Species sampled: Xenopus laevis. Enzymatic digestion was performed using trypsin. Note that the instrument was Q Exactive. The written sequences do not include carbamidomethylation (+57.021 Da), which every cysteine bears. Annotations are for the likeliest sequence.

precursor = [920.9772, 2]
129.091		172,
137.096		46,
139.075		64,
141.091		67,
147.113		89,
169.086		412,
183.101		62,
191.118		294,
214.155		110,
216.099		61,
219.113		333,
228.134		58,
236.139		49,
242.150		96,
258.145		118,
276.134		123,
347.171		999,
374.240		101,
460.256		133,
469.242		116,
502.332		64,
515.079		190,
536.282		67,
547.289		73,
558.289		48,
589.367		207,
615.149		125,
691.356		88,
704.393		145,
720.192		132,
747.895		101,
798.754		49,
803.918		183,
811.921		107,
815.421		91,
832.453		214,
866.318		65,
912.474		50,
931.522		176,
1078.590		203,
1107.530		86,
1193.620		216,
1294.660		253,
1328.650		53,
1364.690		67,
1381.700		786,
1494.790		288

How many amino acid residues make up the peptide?
Residue count: 16.

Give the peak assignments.
147.113 y1, 374.240 y3, 502.332 y4, 589.367 y5, 704.393 y6, 832.453 y7, 931.522 y8, 1078.590 y9, 1193.620 y10, 1294.660 y11, 1381.700 y12, 691.356 y12^2+, 1494.790 y13, 747.895 y13^2+, 811.921 y14^2+, 219.113 b2, 347.171 b3, 460.256 b4, 547.289 b5, 258.145 y2-NH3, 815.421 y7-NH3, 191.118 a2, 912.474 precursor-NH3^2+, 214.155 internal-QI-CO, 228.134 internal-VQ, 242.150 internal-QI, 276.134 internal-FQ

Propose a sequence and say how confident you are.
* AFQISTDFVQDSKVQK | secure, 99%

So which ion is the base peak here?
m/z: 347.171 | Ion: b3 | Description: the first 3 residues (AFQ), charge 1+

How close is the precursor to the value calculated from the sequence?
Using the theoretical m/z of 920.9756, one obtains an error of +1.7 ppm.